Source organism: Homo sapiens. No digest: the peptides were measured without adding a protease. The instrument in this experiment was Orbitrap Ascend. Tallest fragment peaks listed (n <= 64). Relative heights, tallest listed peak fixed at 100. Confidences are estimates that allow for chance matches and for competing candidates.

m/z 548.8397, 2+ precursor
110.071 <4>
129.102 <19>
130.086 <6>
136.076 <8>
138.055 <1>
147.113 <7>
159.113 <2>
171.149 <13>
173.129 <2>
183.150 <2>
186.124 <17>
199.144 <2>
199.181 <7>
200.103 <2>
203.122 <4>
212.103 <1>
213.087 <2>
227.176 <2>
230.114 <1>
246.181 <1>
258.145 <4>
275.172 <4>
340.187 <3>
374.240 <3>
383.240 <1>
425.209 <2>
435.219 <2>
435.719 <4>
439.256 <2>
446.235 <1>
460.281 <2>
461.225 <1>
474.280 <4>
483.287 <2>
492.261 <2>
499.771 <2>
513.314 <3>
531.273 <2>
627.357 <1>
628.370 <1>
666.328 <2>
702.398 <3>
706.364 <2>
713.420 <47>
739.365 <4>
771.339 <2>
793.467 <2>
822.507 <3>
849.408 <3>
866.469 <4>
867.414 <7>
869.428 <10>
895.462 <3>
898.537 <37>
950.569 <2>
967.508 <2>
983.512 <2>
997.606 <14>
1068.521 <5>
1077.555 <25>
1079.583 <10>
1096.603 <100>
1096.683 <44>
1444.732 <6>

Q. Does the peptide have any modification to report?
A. No modification to report.

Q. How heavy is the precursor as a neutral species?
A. The neutral mass is 1095.665 Da, from (m/z − 1.00728) × 2.

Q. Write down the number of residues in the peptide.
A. 10 residues long.

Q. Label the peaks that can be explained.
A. 147.113 (y1 +K), 275.172 (y2 +Q), 374.240 (y3 +V), 713.420 (y6 +PIE), 898.537 (y8 +GK), 997.606 (y9 +V), 199.144 (b2 +VV), 822.507 (b8), 950.569 (b9 +Q), 129.102 (y1-H2O), 130.086 (y1-NH3), 258.145 (y2-NH3), 171.149 (a2), 340.187 (internal-PIE), 439.256 (internal-PIEV)

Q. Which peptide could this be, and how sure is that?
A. VVGKPIEVQK
Posterior probability: 0.99